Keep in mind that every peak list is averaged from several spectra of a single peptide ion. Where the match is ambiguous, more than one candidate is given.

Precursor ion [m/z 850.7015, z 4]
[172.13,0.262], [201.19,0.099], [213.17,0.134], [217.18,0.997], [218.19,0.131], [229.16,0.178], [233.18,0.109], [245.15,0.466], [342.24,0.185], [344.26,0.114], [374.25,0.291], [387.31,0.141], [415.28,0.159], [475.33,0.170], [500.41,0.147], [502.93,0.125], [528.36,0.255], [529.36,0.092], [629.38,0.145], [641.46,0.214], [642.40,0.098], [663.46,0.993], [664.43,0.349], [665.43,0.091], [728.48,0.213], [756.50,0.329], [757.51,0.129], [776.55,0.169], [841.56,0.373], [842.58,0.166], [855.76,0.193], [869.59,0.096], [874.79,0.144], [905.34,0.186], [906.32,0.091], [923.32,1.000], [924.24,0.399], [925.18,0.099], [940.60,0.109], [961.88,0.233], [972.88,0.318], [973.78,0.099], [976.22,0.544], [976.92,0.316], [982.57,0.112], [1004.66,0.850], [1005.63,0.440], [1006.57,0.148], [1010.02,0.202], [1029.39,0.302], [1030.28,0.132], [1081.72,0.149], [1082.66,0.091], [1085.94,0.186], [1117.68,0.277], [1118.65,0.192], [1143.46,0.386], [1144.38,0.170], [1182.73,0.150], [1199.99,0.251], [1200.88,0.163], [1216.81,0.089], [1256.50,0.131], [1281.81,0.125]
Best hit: MLETPGPYLLDIIVPHQEHVLPMIPSGGAFK, 98%
Modifications: none
Formula: C158H247N37O42S2
Theoretical neutral mass: 3398.7771 Da
Share of listed intensity explained: 56%
Peak labels: {"y17++": 923.32, "a2": 217.18, "y7": 663.46, "y10": 1004.66, "y27+++": 976.22, "b2": 245.15, "y10 M+1": 1005.63, "y21++": 1143.46, "y7 M+1": 664.43, "y18++": 972.88, "y19++": 1029.39, "b3": 374.25, "y11": 1117.68, "y22++": 1199.99, "y11 M+1": 1118.65, "y20++": 1085.94, "b4": 475.33, "y8": 776.55, "b6": 629.38, "y16++": 874.79, "y23++": 1256.50, "y10++": 502.93, "y12": 1216.81}

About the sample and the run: The sample originates from Zea mays. MS2 fragmentation method: HCD. The fragment scans are low resolution (about ±0.5 m/z).